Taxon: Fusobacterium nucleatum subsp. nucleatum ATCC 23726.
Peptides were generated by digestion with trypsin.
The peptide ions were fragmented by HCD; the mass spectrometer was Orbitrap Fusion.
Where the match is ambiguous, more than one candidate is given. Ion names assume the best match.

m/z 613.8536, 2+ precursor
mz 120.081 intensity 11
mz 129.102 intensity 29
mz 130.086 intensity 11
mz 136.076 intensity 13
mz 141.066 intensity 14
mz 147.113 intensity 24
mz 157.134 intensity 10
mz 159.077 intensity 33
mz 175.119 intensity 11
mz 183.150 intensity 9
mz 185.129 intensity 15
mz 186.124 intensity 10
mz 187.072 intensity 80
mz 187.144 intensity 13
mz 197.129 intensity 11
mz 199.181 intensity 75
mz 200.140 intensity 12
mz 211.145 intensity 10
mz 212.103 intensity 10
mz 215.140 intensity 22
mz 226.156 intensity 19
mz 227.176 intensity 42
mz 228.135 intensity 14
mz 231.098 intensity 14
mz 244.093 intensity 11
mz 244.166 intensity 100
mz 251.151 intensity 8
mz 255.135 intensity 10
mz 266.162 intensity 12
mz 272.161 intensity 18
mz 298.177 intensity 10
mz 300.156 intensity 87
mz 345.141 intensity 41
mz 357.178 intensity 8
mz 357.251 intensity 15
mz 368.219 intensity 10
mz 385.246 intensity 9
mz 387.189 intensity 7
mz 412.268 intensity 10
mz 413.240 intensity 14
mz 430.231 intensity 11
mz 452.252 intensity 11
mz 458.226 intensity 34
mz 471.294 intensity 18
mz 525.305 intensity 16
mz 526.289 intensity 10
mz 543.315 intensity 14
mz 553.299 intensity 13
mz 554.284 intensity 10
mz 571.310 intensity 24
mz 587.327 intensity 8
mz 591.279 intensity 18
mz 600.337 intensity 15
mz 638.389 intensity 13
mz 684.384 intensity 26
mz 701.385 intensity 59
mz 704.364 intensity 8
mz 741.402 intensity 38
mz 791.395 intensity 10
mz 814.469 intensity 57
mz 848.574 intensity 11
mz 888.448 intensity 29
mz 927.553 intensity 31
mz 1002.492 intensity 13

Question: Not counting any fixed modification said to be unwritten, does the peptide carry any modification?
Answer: No, none.

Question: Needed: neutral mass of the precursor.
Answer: Using (m/z − 1.00728) × 2, the mass is 1225.693 Da.

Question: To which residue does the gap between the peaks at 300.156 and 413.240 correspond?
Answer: The spacing comes out at 113.084. That corresponds to leucine or isoleucine (L/I), residue mass 113.084.

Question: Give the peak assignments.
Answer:
y2: 244.166
b3: 300.156
b2: 187.072
internal IL-CO: 199.181
y6: 701.385
y7: 814.469
internal IL: 227.176
internal TEN: 345.141
internal LTEN: 458.226
a2: 159.077
y8: 927.553
y1-H2O: 129.102
y1: 147.113
internal LT: 215.140
y2-H2O: 226.156
y4: 471.294
a3: 272.161
y3: 357.251
y5: 600.337
b4: 413.240
internal NL: 228.135
internal TE: 231.098
internal LT-CO: 187.144
internal NL-CO: 200.140
internal EN: 244.093
internal LT-H2O: 197.129
y1-NH3: 130.086
internal LP: 211.145
internal LP-CO: 183.150
a4: 385.246
internal ENL: 357.178

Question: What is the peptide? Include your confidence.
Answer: GEILLTENLPK (confidence 85%); else GELLLTENLPK (confidence 15%)

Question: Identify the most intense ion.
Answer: That's y2 at m/z 244.166, in other words the last 2 residues (PK), charge 1+.

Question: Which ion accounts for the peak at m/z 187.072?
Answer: m/z 187.072, ion b2, the first 2 residues (GE), charge 1+.

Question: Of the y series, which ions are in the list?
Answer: y1, y2, y3, y4, y5, y6, y7 and y8.

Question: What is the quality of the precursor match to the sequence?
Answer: The calculated m/z is 613.8532, so the error is +0.7 ppm.